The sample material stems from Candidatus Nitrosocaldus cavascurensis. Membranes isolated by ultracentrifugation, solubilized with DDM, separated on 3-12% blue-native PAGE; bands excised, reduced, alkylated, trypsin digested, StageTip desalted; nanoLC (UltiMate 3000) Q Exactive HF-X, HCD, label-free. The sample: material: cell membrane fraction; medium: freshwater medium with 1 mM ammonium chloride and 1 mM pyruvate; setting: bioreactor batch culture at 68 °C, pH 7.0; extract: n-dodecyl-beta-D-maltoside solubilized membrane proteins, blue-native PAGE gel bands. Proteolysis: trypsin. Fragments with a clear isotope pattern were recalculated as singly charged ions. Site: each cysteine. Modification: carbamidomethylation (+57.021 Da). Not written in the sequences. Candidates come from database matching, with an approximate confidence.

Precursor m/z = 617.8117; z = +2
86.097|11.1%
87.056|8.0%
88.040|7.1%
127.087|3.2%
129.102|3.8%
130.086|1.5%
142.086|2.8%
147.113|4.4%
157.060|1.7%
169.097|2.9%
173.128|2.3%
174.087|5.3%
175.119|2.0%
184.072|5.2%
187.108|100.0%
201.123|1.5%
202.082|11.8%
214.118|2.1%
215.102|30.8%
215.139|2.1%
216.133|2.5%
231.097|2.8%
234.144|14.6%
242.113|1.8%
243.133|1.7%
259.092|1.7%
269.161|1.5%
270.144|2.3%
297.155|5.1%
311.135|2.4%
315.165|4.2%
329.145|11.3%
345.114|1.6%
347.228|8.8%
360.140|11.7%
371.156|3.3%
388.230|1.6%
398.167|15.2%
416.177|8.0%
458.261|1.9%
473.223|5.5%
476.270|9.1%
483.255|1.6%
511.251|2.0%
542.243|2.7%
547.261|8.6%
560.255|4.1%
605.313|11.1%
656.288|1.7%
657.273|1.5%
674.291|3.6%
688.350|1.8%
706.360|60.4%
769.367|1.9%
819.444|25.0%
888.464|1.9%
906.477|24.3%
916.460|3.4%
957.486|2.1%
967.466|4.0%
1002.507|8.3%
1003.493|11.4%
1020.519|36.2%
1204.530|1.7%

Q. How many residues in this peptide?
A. Length: 11 residues.

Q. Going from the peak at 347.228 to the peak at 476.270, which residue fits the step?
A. Peak-to-peak difference 129.042; matches glutamate (E), residue mass 129.043.

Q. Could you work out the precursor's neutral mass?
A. In daltons, 1233.609, from (m/z − 1.00728) × 2.

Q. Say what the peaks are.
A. 147.113 [y1]; 234.144 [y2]; 347.228 [y3]; 476.270 [y4]; 605.313 [y5]; 706.360 [y6]; 819.444 [y7]; 906.477 [y8]; 1020.519 [y9]; 215.102 [b2]; 329.145 [b3]; 416.177 [b4]; 129.102 [y1-H2O]; 130.086 [y1-NH3]; 216.133 [y2-H2O]; 458.261 [y4-H2O]; 688.350 [y6-H2O]; 888.464 [y8-H2O]; 1002.507 [y9-H2O]; 1003.493 [y9-NH3]; 311.135 [b3-H2O]; 398.167 [b4-H2O]; 511.251 [b5-H2O]; 88.040 [a1]; 187.108 [a2]; 173.128 [internal SI-CO]; 174.087 [internal NS-CO]; 184.072 [internal NS-H2O]; 201.123 [internal SI]; 202.082 [internal NS]; 214.118 [internal VN]; 215.139 [internal IT]; 231.097 [internal TE]; 243.133 [internal EI]; 259.092 [internal EE]; 297.155 [internal NSI-H2O]; 315.165 [internal NSI]; 360.140 [internal TEE]; 473.223 [internal ITEE]; 86.097 [imm(L/I)]; 87.056 [imm(N)]

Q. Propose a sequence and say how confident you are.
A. DVNSITEEISK
Estimated probability: 99%

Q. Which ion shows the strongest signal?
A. The peak at m/z 187.108 is a2: the first 2 residues (DV), charge 1+, minus CO.

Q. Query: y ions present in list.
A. y1, y2, y3, y4, y5, y6, y7, y8 and y9.

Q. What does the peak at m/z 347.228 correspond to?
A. That peak, m/z 347.228, is y3: the last 3 residues (ISK), charge 1+.